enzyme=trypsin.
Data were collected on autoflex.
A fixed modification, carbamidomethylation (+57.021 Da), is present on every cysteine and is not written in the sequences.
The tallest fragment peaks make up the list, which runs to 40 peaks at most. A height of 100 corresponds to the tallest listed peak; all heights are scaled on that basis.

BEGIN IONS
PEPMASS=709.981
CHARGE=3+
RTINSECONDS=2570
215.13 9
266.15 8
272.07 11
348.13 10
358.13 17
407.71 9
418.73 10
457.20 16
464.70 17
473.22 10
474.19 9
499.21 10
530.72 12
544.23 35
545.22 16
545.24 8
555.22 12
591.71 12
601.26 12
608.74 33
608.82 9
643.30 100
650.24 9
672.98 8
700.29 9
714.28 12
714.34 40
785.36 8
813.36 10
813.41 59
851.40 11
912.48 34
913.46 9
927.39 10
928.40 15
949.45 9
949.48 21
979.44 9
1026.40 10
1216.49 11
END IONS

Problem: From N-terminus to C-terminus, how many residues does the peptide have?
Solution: It contains 19 residues.

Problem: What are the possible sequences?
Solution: {"ANEFHDVNCEVVAVSVDSH": "99%"}

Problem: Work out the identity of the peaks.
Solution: y3 (358.13), y4 (457.20), y5 (544.23), y6 (643.30), y7 (714.34), y8 (813.41), y9 (912.48), b6 (714.28), b7 (813.36), b8 (927.39), b10 (1216.49), b10(2+) (608.74), a7 (785.36)

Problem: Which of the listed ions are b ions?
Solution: b6, b7, b8 and b10.

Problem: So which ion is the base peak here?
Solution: m/z 643.30, ion y6, the last 6 residues (VSVDSH), charge 1+.